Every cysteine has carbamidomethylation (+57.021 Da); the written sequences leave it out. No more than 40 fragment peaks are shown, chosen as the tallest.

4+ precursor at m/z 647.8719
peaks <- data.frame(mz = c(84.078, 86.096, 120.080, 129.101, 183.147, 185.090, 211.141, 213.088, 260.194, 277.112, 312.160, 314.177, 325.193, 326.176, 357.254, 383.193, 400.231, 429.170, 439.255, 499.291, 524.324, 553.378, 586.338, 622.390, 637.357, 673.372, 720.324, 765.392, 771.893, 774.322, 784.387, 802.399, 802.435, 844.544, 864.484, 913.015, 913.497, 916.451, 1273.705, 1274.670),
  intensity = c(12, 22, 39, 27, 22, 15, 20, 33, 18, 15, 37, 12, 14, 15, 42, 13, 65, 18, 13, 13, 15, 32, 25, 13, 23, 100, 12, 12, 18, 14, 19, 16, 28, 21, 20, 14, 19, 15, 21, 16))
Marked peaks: [(260.19, "y2"), (357.25, "y3"), (553.38, "y5"), (844.54, "y7"), (211.14, "b2"), (326.18, "b3"), (524.32, "b5"), (864.48, "b16-NH3^2"), (183.15, "a2"), (312.16, "int(PDV)"), (314.18, "int(DVV)"), (429.17, "int(PDTD)"), (720.32, "int(PDTDYK)"), (86.10, "immonium L/I"), (120.08, "immonium F")]
Match: LPDVVLKPPPLFPDTDYKPVPLK
Confidence: 0.90
Monoisotopic mass: 2587.4665 Da; Explained intensity: 38%; Backbone bonds with an ion: 7 of 22; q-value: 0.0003; Source protein: DNA-directed RNA polymerase III subunit RPC7 (POLR3G, O15318); Residues: 27-49; Organism: Homo sapiens; Neutral mass: 2587.458 Da; Order taken from the database: L1-P2, L6-D16, Y17-K18, P19-V20, L22-K23

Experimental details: The analysed material came from Homo sapiens. Shotgun proteome profiling of a human induced pluripotent stem cell line using a long monolithic silica C18 column without prefractionation. Replicate injections were measured to build a protein database; no experimental comparison is designed. Recorded for this sample: material: induced pluripotent stem cells; strain: 32R1-P32. Digested with trypsin. MS instrument: TripleTOF 5600.